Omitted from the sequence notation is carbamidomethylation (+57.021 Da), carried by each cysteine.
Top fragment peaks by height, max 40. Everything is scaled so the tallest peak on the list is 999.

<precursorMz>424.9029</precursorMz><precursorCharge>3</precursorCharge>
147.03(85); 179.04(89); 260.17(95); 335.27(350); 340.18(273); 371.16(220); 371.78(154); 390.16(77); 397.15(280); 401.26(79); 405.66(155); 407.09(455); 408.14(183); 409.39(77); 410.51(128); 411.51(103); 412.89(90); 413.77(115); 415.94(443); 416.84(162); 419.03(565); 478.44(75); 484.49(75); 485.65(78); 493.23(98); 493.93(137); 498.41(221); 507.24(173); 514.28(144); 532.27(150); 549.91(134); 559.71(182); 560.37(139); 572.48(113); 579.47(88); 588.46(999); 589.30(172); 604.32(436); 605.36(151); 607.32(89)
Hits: {"PGYTLHGSSLLK": 0.99}
PTMs: none; Elemental formula: C58H93N15O17; Error: -0.4 ppm; Share of listed intensity explained: 49%; Cleavages seen: 8 of 11; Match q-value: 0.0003; Precursor neutral mass: 1271.687 Da; Cleavage: one end was not made by the enzyme; Residues the ladder does not order: T4-L5, G7-S8, S9-L10
Marked peaks: 588.46 [y11++], 407.09 [b8++], 604.32 [y6+], 335.27 [b6++], 498.41 [b10-H2O++], 371.16 [y7++], 559.71 [y10++], 507.24 [b10++], 605.36 [y6+ 13C], 532.27 [b5+], 514.28 [b5-H2O+], 260.17 [y2+], 147.03 [y1+], 401.26 [b4-H2O+], 478.44 [y9++]

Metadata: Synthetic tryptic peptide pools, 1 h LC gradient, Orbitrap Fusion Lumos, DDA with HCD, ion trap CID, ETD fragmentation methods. The sample: run type: standard; material: synthetic tryptic peptide pool. For these spectra the fragmentation method was CID. MS2 resolution: low (0.5 m/z tolerance). No biological sample was used; the peptides were synthesised.